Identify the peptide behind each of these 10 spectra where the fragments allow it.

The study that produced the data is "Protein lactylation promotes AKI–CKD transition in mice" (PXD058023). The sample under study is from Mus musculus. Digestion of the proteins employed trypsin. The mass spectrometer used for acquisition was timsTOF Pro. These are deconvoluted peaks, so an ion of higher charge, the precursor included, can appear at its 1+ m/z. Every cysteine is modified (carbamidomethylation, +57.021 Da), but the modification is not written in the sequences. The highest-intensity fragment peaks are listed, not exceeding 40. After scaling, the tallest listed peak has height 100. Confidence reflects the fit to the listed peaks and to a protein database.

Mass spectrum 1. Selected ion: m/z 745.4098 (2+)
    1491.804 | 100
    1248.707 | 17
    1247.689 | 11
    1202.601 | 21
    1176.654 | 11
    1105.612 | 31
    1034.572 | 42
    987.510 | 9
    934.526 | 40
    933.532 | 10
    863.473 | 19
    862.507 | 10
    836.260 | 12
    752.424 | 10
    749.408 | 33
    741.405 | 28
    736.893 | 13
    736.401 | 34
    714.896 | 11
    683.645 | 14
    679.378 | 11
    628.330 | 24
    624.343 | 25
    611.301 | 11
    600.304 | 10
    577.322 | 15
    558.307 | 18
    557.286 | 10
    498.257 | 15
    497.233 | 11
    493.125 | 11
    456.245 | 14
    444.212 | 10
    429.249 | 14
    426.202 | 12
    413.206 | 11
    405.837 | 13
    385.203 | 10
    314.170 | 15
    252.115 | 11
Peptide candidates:
1. LEAAATALATK[hydroxyisobutyryl]SEK (80%)
2. LEAAATALATKSEK[hydroxyisobutyryl] (5%)
Too few site-determining ions to place the modification firmly.
Fragment ions, taking the likeliest candidate: y4 = 577.322, y6 = 749.408, y8 = 933.532, y9 = 1034.572, y10 = 1105.612, y11 = 1176.654, y12 = 1247.689, y12++ = 624.343, b3 = 314.170, b4 = 385.203, b5 = 456.245, b6 = 557.286, b7 = 628.330, b8 = 741.405, p-H2O++ = 736.401, p-NH3++ = 736.893

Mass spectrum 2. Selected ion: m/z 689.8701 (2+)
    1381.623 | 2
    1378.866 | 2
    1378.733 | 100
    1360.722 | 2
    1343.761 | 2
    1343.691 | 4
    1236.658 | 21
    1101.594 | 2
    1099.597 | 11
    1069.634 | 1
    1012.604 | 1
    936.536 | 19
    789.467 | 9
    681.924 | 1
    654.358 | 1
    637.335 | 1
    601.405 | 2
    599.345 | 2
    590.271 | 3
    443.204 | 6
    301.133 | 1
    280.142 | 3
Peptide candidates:
1. AAHYFGMK[hydroxyisobutyryl]IVR (85%)
Fragment ions: y4 = 601.405, y6 = 789.467, y7 = 936.536, y8 = 1099.597, y9 = 1236.658, y10++ = 654.358, b3 = 280.142, b4 = 443.204, b5 = 590.271, p = 1378.733

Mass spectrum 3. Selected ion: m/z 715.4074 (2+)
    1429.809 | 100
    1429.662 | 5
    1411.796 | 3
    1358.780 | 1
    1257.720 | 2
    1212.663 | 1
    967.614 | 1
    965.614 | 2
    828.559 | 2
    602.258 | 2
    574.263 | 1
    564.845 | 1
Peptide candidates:
1. ATEYHLGLLK[hydroxyisobutyryl]AK (35%)
Fragment ions: y7 = 828.559, y8 = 965.614, y9++ = 564.845, y10 = 1257.720, y11 = 1358.780, b5 = 602.258, b10 = 1212.663, a5 = 574.263, p = 1429.809

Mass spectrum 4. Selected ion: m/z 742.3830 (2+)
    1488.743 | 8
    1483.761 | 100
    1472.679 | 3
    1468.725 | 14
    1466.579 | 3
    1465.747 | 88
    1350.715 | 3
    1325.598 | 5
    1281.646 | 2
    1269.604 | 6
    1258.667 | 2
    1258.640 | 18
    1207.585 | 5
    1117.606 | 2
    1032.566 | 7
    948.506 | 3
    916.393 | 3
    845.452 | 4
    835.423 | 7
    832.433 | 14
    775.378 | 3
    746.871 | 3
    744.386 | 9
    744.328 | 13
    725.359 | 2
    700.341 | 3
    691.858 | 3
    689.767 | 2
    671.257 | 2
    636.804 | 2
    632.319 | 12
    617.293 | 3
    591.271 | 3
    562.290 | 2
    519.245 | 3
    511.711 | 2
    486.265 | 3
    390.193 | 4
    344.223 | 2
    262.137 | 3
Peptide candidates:
1. QPPESLK[Lactyl]LEAGDK (90%)
Fragment ions: y2 = 262.137, y4 = 390.193, y5 = 519.245, y6 = 632.319, y7 = 832.433, y11 = 1258.640, b7-NH3 = 835.423, b8-NH3 = 948.506

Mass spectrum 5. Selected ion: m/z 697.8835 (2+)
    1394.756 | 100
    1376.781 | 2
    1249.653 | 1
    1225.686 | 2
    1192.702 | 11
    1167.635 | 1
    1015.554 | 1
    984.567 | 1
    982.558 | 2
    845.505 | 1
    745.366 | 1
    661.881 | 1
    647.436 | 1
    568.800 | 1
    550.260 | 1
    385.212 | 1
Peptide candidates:
1. SDPLHKELLEK[hydroxyisobutyryl] (25%)
2. SDPLHK[hydroxyisobutyryl]ELLEK (15%)
Too few site-determining ions to place the modification firmly.
Fragment ions, taking the likeliest candidate: y6 = 845.505, y7 = 982.558, y9 = 1192.702, b5 = 550.260, b9-H2O = 1015.554, p = 1394.756

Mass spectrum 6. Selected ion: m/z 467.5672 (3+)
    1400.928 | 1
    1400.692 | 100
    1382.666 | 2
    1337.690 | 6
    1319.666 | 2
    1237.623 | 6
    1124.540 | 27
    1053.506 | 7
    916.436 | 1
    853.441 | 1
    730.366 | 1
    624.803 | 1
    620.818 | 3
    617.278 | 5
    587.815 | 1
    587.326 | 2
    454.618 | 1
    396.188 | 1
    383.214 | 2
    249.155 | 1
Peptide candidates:
1. YLAHWLSM[Oxidation]AHR (99%)
Fragment ions: y3 = 383.214, y5 = 617.278, y6 = 730.366, y7 = 916.436, y8 = 1053.506, y9 = 1124.540, y10 = 1237.623, b7-H2O = 853.441, p = 1400.692

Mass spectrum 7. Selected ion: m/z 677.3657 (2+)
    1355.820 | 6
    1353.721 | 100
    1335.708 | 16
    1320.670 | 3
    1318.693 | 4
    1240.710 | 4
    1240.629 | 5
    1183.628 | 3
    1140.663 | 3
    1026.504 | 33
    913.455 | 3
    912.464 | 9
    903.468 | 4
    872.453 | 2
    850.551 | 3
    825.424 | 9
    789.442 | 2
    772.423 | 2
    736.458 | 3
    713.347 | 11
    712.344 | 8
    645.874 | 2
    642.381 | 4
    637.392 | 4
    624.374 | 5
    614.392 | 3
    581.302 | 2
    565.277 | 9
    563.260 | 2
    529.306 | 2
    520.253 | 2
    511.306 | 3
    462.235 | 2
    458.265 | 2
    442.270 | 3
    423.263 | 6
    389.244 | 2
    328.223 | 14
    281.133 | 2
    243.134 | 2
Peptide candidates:
1. LK[hydroxyisobutyryl]NSLFDFQR (90%)
Fragment ions: y4 = 565.277, y5 = 712.344, y6 = 825.424, y7 = 912.464, y8 = 1026.504, y9 = 1240.629, b2 = 328.223, b3 = 442.270, b4 = 529.306, b5 = 642.381, b6 = 789.442, b5-H2O = 624.374, b6-NH3 = 772.423, b9-H2O++ = 581.302, a5 = 614.392, p = 1353.721, int(NSLF) = 462.235

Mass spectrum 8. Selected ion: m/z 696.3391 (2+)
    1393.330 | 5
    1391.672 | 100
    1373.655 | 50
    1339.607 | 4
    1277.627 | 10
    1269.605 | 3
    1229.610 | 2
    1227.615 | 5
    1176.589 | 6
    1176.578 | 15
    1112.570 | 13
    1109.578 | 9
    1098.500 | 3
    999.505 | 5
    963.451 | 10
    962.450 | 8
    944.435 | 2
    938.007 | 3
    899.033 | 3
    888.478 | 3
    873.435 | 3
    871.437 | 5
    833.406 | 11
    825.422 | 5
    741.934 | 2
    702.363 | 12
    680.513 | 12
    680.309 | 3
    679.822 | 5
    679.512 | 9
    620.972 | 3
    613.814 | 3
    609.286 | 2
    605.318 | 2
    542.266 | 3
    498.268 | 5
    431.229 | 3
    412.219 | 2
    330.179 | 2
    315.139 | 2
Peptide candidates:
1. NTK[hydroxyisobutyryl]EMFGGFFK (90%)
Fragment ions: y4 = 498.268, y6 = 702.363, y7 = 833.406, y8 = 962.450, y9 = 1176.578, y10 = 1277.627, b9 = 1098.500, y8-H2O = 944.435, b3-H2O = 412.219, p = 1391.672, y8 isotope = 963.451

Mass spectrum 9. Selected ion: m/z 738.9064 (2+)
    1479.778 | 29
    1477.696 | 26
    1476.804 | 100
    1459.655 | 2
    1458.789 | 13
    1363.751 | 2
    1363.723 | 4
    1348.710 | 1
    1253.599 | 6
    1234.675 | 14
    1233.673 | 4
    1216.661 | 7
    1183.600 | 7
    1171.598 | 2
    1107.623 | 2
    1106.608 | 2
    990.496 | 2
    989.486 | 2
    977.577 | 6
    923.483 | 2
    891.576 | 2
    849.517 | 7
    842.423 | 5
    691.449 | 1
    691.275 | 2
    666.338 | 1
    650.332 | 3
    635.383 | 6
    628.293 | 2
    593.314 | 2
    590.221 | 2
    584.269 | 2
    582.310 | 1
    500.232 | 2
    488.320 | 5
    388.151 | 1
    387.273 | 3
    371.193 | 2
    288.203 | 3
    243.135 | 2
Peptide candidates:
1. IEQEQK[hydroxyisobutyryl]FTVIR (90%)
Fragment ions: y2 = 288.203, y3 = 387.273, y4 = 488.320, y5 = 635.383, y6 = 849.517, y7 = 977.577, y8 = 1106.608, y9 = 1234.675, y10 = 1363.723, b2 = 243.135, b3 = 371.193, b4 = 500.232, b5 = 628.293, b6 = 842.423, b7 = 989.486, y9-H2O = 1216.661, b9-H2O = 1171.598, p = 1476.804, b7 isotope = 990.496

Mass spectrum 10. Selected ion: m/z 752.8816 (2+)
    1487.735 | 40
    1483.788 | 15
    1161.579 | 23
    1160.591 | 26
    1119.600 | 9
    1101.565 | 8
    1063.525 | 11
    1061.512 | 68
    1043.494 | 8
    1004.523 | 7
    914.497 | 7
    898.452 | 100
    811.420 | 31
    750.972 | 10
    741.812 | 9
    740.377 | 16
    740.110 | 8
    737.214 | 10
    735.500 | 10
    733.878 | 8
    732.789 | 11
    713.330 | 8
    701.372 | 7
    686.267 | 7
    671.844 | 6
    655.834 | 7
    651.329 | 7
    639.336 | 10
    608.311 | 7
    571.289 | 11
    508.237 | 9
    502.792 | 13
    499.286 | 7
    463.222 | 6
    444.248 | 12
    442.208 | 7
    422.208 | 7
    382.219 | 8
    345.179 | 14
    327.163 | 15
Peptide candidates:
1. ASSVVYSATK[hydroxyisobutyryl]DYK (85%)
Fragment ions: y4 = 639.336, y5 = 740.377, y6 = 811.420, y7 = 898.452, y8 = 1061.512, y9 = 1160.591, b4 = 345.179, b5 = 444.248, y8-H2O = 1043.494, b4-H2O = 327.163, b10-NH3 = 1063.525